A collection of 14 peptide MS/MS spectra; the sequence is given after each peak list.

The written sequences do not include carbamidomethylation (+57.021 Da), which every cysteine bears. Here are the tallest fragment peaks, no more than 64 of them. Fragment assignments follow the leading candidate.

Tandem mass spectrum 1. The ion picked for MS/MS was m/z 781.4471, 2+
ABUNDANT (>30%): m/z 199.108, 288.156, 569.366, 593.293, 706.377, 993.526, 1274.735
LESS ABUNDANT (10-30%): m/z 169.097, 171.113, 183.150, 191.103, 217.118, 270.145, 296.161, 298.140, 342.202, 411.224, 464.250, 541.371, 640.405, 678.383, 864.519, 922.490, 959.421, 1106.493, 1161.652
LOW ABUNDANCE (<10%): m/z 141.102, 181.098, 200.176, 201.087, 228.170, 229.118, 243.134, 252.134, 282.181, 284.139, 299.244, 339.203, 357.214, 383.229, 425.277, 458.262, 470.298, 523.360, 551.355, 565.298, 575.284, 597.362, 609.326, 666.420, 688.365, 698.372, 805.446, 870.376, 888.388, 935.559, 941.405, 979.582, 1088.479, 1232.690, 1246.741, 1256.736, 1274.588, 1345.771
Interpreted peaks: [(191.103, "y2 +TA"), (288.156, "y3 +P"), (698.372, "y7"), (993.526, "y10 +PPT"), (228.170, "b2 +KV"), (357.214, "b3 +E"), (470.298, "b4 +L"), (569.366, "b5 +V"), (666.420, "b6 +P"), (864.519, "b8 +PT"), (1161.652, "b11 +PAE"), (1274.735, "b12 +I"), (270.145, "y3-H2O"), (383.229, "y4-H2O"), (339.203, "b3-H2O"), (551.355, "b5-H2O"), (1256.736, "b12-H2O"), (200.176, "a2"), (541.371, "a5"), (1246.741, "a12"), (296.161, "int. PPT"), (298.140, "int. PAE"), (342.202, "int. VEL"), (411.224, "int. PAEI"), (464.250, "int. PPTPA"), (593.293, "int. PPTPAE"), (609.326, "int. PTPAEI")]
Likeliest peptide: KVELVPPTPAEIPTA (0.98)

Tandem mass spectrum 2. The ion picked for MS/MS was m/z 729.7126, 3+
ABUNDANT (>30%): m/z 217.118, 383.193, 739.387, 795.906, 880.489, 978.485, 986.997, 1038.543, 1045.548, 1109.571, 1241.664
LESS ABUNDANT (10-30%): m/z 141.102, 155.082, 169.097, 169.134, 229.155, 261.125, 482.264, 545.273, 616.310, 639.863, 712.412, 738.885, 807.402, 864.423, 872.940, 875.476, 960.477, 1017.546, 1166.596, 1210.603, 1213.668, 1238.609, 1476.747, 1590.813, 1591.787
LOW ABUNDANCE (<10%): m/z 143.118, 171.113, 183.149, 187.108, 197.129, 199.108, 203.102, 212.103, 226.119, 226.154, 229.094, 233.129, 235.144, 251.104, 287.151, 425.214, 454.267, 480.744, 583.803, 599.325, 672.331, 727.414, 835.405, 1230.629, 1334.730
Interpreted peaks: [(599.325, "b5"), (712.412, "b6 +I"), (875.476, "b7 +Y"), (1038.543, "b8 +Y"), (1109.571, "b9 +A"), (1166.596, "b10 +G"), (583.803, "b10^2"), (1476.747, "b13 +PVN"), (738.885, "b13^2"), (1590.813, "b14 +N"), (795.906, "b14^2"), (872.940, "b16^2 +PG"), (986.997, "b18^2 +LD"), (197.129, "y2-H2O"), (482.264, "y5-H2O"), (807.402, "y8-H2O"), (864.423, "b16-NH3^2"), (978.485, "b18-NH3^2"), (226.119, "int. AGP"), (383.193, "int. PGLD"), (425.214, "int. PVNN")]
Likeliest peptide: RKGEQIYYAGPVNNPGLDVP (0.99)

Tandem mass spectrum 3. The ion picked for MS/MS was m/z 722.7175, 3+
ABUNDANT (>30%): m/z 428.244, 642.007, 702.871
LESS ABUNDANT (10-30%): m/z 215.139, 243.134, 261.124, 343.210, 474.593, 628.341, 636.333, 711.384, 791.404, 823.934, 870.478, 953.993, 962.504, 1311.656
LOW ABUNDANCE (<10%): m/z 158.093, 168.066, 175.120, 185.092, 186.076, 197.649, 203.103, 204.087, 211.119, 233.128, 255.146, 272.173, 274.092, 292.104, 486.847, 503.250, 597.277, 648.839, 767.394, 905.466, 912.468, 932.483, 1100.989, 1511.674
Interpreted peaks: [(175.120, "y1 +R"), (272.173, "y2 +P"), (343.210, "y3 +A"), (628.341, "y6 +GVE"), (428.244, "y8^2 +AR"), (711.384, "y13^2"), (962.504, "y17^2"), (642.007, "y17^3"), (243.134, "b2 +LE"), (503.250, "b4 +PY"), (1311.656, "b11"), (912.468, "b16^2"), (158.093, "y1-NH3"), (255.146, "y2-NH3"), (702.871, "y13-NH3^2"), (767.394, "y14-NH3^2"), (823.934, "y15-NH3^2"), (905.466, "y16-NH3^2"), (953.993, "y17-NH3^2"), (215.139, "a2"), (185.092, "int. SP"), (233.128, "int. PY-CO"), (261.124, "int. PY")]
Likeliest peptide: LEPYLEPRSPEARGVEAPR (0.90)

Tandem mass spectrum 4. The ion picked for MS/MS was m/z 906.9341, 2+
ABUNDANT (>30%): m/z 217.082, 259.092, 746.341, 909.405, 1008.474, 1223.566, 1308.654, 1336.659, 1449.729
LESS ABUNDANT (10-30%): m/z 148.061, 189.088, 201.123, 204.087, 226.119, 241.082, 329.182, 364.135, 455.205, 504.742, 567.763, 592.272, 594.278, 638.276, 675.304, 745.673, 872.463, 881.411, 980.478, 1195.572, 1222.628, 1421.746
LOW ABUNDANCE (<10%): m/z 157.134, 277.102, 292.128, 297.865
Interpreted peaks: [(148.061, "y1 +E"), (277.102, "y2 +E"), (364.135, "y3 +S"), (675.304, "b6"), (746.341, "b7 +A"), (909.405, "b8 +Y"), (455.205, "b8^2"), (1008.474, "b9 +V"), (504.742, "b9^2"), (1223.566, "b12 +GSA"), (1336.659, "b13 +I"), (1449.729, "b14 +L"), (259.092, "y2-H2O"), (567.763, "b11-H2O^2"), (881.411, "a8"), (980.478, "a9"), (1195.572, "a12"), (1308.654, "a13"), (1421.746, "a14"), (189.088, "int. SE-CO"), (201.123, "int. LS"), (217.082, "int. SE"), (329.182, "int. GSAI")]
Likeliest peptide: DSRTNTAYVGSAILSEE (0.99)

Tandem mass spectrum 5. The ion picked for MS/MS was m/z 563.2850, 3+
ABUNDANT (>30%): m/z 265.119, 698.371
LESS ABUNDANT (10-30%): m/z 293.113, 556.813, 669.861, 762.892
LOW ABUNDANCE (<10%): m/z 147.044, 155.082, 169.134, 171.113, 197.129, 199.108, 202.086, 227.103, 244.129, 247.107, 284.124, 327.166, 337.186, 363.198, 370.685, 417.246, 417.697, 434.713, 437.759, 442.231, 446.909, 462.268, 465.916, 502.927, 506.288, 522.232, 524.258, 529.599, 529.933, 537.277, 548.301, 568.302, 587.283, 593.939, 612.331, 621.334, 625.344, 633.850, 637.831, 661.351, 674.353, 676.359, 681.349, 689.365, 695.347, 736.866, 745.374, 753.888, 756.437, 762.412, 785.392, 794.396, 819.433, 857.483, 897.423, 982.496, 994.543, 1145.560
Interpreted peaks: [(417.246, "y3 +RLE"), (437.759, "y7^2"), (506.288, "y8^2 +H"), (556.813, "y9^2 +T"), (621.334, "y10^2 +E"), (669.861, "y11^2 +P"), (446.909, "y11^3"), (698.371, "y12^2 +G"), (465.916, "y12^3"), (762.892, "y13^2 +E"), (293.113, "b2 +YE"), (756.437, "y6-NH3"), (857.483, "y7-NH3"), (994.543, "y8-NH3"), (548.301, "y9-NH3^2"), (612.331, "y10-H2O^2"), (661.351, "y11-NH3^2"), (689.365, "y12-H2O^2"), (753.888, "y13-H2O^2"), (265.119, "a2"), (155.082, "int. GP"), (199.108, "int. PE-CO"), (227.103, "int. PE"), (284.124, "int. EGP")]
Likeliest peptide: YEGPETHTSLRRLE (0.99)

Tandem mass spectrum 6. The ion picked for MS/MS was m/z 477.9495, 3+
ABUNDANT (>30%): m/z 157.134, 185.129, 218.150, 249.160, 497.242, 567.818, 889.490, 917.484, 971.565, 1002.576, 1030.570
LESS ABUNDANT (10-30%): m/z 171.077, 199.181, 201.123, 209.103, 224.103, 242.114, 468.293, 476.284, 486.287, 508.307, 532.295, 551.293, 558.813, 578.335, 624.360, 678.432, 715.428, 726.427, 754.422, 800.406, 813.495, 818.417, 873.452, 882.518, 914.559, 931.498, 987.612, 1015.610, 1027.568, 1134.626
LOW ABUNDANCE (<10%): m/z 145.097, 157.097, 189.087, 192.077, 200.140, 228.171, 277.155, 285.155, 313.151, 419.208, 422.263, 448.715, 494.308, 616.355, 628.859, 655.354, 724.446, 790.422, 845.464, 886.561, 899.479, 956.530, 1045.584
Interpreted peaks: [(218.150, "y2 +KA"), (813.495, "y8"), (971.565, "y10 +GT"), (486.287, "y10^2"), (1134.626, "y11 +Y"), (567.818, "y11^2"), (624.360, "y12^2 +I"), (185.129, "b2 +AL"), (200.140, "y2-H2O"), (201.123, "y2-NH3"), (558.813, "y11-H2O^2"), (157.134, "a2")]
Likeliest peptide: ALIYGTPRAATVKA (0.90)

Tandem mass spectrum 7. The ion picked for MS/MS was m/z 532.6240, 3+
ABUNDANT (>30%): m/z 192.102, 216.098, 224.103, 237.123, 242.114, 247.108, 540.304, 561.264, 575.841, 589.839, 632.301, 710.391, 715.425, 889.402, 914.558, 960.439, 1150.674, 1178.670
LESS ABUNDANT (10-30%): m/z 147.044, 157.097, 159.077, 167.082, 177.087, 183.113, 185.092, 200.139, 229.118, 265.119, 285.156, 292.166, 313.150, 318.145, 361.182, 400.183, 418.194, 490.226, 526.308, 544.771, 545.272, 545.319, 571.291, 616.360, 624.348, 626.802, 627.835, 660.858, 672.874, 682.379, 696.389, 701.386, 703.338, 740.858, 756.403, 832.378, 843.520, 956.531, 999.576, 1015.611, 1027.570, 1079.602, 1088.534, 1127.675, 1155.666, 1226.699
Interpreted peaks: [(177.087, "y2 +AS"), (418.194, "y5 +PSG"), (265.119, "b2 +YT"), (1079.602, "b10"), (540.304, "b10^2"), (1178.670, "b11 +V"), (589.839, "b11^2"), (710.391, "b14^2 +PSG"), (159.077, "y2-H2O"), (216.098, "y3-H2O"), (400.183, "y5-H2O"), (247.108, "b2-H2O"), (318.145, "b3-H2O"), (672.874, "b13-H2O^2"), (701.386, "b14-H2O^2"), (237.123, "a2"), (1150.674, "a11"), (224.103, "int. PSG-H2O"), (242.114, "int. PSG"), (313.150, "int. PSGA")]
Likeliest peptide: YTAKGLFRAAVPSGAS (0.90)

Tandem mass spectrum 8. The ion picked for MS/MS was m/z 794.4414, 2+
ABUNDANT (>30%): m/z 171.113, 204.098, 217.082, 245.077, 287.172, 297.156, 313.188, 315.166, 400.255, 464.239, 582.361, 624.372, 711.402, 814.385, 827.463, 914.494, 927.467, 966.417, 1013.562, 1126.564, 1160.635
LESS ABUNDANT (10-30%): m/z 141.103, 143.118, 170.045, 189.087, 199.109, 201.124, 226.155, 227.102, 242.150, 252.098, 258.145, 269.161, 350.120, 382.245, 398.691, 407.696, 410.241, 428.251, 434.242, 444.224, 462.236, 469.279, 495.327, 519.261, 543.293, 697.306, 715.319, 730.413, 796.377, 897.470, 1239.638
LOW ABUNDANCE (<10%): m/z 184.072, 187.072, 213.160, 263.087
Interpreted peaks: [(204.098, "y2 +NA"), (730.413, "y7"), (827.463, "y8 +P"), (914.494, "y9 +S"), (1013.562, "y10 +V"), (1160.635, "y11 +F"), (171.113, "b2 +IG"), (258.145, "b3 +S"), (315.166, "b4 +G"), (428.251, "b5 +I"), (187.072, "y2-NH3"), (897.470, "y9-NH3"), (297.156, "b4-H2O"), (410.241, "b5-H2O"), (143.118, "a2"), (287.172, "a4"), (400.255, "a5"), (313.188, "int. SPK"), (382.245, "int. PKGV"), (495.327, "int. PKGVL"), (624.372, "int. PKGVLE")]
Likeliest peptide: IGSGIFVSPKGVLENA (0.99)

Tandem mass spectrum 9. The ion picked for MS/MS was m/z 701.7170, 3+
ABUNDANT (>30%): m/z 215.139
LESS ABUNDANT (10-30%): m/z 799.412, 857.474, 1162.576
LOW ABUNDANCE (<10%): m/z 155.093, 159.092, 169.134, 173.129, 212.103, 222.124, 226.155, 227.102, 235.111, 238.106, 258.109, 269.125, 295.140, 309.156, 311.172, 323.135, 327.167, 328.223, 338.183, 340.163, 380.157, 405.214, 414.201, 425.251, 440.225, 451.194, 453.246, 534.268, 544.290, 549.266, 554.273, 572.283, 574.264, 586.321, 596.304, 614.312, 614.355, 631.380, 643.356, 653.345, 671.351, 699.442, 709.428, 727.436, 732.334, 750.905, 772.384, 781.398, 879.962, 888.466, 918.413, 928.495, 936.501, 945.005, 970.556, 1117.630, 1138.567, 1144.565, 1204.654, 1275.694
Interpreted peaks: [(215.139, "y2 +PV"), (328.223, "y3 +L"), (327.167, "b3 +(pyro)-QKS"), (414.201, "b4 +S"), (614.312, "b6 +SI"), (772.384, "b8 +AS"), (1162.576, "b11 +FKD"), (750.905, "b14^2 +PKI"), (888.466, "b17^2 +STS"), (945.005, "b18^2 +L"), (222.124, "b2-H2O"), (309.156, "b3-H2O"), (596.304, "b6-H2O"), (1144.565, "b11-H2O"), (586.321, "a6"), (226.155, "int. PK"), (614.355, "int. PKISTS")]
Likeliest peptide: (pyro)-QKSSSIASFKDPKISTSLPV (0.90)

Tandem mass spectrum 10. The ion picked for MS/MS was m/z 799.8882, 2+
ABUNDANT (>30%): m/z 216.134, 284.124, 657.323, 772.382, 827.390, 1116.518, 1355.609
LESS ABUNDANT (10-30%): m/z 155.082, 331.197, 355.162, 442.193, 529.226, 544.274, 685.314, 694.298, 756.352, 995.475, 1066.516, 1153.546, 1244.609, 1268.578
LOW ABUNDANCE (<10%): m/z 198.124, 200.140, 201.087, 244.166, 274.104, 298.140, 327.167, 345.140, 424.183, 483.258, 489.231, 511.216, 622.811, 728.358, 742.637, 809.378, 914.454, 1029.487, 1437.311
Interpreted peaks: [(244.166, "y2 +KP"), (331.197, "y3 +S"), (772.382, "y8"), (914.454, "y10 +AA"), (1029.487, "y11 +D"), (1116.518, "y12 +S"), (1244.609, "y13 +K"), (622.811, "y13^2"), (155.082, "b2 +GP"), (284.124, "b3 +E"), (355.162, "b4 +A"), (483.258, "b5 +K"), (685.314, "b7 +SD"), (756.352, "b8 +A"), (827.390, "b9 +A"), (995.475, "b11 +PA"), (1066.516, "b12 +A"), (1153.546, "b13 +S"), (1268.578, "b14 +D"), (1355.609, "b15 +S"), (657.323, "y7-H2O"), (809.378, "b9-H2O"), (489.231, "b11-H2O^2"), (327.167, "a4"), (728.358, "a8"), (198.124, "int. KS-H2O"), (200.140, "int. AK"), (201.087, "int. EA"), (216.134, "int. KS"), (274.104, "int. SDA"), (298.140, "int. PEA"), (345.140, "int. SDAA"), (442.193, "int. PAASD"), (529.226, "int. PAASDS")]
Likeliest peptide: GPEAKSDAAPAASDSKP (0.99)

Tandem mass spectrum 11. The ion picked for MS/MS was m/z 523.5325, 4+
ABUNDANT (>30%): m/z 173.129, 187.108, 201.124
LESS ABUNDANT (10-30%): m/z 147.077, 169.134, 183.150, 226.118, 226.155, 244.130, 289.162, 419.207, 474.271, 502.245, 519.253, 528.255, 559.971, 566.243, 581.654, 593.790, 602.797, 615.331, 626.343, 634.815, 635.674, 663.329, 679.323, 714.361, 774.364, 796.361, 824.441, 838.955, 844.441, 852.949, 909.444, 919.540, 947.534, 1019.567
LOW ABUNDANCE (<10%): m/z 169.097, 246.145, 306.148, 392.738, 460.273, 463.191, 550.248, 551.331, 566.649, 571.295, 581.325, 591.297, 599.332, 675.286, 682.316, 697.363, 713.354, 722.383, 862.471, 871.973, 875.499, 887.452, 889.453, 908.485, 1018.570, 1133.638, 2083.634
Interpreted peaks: [(187.108, "y2 +PA"), (908.485, "y8"), (1133.638, "y10 +PK"), (824.441, "y15^2"), (201.124, "b2 +TV"), (774.364, "b7"), (887.452, "b8 +I"), (581.325, "b16^3"), (635.674, "b17^3 +Y"), (169.097, "y2-H2O"), (1018.570, "y9-H2O"), (862.471, "b16-H2O^2"), (173.129, "a2")]
Likeliest peptide: TVDKDQSIAPKTTRVTYPA (0.90)

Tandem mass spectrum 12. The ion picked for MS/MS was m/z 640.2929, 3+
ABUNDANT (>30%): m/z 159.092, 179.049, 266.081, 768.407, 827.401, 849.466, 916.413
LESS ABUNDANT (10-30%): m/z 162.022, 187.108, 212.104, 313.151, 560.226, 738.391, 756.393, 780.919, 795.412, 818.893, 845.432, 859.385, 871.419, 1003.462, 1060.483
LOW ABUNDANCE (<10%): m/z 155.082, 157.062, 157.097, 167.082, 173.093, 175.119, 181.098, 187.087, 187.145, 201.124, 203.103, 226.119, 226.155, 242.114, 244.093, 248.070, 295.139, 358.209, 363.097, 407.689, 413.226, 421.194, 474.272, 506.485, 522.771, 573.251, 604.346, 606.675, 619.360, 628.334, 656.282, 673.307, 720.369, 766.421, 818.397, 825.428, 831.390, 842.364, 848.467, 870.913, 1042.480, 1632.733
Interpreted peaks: [(179.049, "y1 +C"), (266.081, "y2 +S"), (1003.462, "y10"), (1060.483, "y11 +G"), (560.226, "b4"), (673.307, "b5 +L"), (859.385, "b6 +W"), (916.413, "b7 +G"), (827.401, "b15^2"), (870.913, "b16^2 +S"), (248.070, "y2-H2O"), (363.097, "y3-H2O"), (1042.480, "y11-H2O"), (656.282, "b5-NH3"), (842.364, "b6-NH3"), (421.194, "b6-H2O^2"), (818.397, "b15-H2O^2"), (818.893, "b15-NH3^2"), (831.390, "a6"), (155.082, "int. GP"), (212.104, "int. GPG"), (226.119, "int. PGA"), (159.092, "W immonium")]
Likeliest peptide: QCRDLWGPGARVAADSC (0.90)

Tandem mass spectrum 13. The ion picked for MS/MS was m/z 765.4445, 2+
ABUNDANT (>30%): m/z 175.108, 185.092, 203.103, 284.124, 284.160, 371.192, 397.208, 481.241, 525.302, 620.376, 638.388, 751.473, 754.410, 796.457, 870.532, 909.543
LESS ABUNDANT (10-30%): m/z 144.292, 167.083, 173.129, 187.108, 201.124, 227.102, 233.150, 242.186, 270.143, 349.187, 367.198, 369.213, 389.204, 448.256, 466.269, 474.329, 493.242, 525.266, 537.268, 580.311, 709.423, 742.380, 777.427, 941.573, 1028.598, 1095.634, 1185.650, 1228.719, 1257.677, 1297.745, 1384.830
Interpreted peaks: [(233.150, "y2 +IT"), (474.329, "y4 +KI"), (870.532, "y8"), (941.573, "y9 +A"), (1028.598, "y10 +S"), (1228.719, "y12 +SL"), (203.103, "b2 +TT"), (389.204, "b4 +VS"), (1297.745, "b13"), (185.092, "b2-H2O"), (284.160, "b3-H2O"), (371.192, "b4-H2O"), (175.108, "a2"), (284.124, "int. APD"), (369.213, "int. LSAP"), (397.208, "int. PDAL"), (525.302, "int. PDALK"), (638.388, "int. PDALKI")]
Likeliest peptide: TTVSLSAPDALKIIT (0.99)

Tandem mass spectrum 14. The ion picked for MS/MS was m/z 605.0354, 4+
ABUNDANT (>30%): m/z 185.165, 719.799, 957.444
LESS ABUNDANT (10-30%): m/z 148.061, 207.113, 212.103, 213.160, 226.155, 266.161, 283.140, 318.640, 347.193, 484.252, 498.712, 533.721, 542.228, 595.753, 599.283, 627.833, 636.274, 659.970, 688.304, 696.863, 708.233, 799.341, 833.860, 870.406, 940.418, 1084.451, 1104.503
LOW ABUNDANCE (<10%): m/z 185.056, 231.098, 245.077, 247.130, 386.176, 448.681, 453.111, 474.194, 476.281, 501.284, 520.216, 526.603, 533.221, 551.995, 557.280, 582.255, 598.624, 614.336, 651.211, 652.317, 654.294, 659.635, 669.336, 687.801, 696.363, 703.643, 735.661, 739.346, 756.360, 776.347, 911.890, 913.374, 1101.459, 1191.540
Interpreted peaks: [(148.061, "y1 +E"), (347.193, "y3 +KA"), (484.252, "y4 +H"), (669.336, "y6 +NA"), (756.360, "y7 +S"), (870.406, "y8 +N"), (957.444, "y9 +S"), (1104.503, "y10 +F"), (1191.540, "y11 +S"), (735.661, "y20^3"), (551.995, "y20^4"), (213.160, "b2 +VL"), (739.346, "y7-NH3"), (940.418, "y9-NH3"), (776.347, "y14-H2O^2"), (833.860, "y15-H2O^2"), (185.165, "a2"), (283.140, "int. PNA"), (636.274, "int. PNATHD")]
Likeliest peptide: VLPNATHDYNTSFSNSNAHKAE (0.90)

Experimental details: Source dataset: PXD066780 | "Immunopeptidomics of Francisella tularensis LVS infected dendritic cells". The peptides were not produced by a protease digestion step. Spectra were acquired on Q Exactive.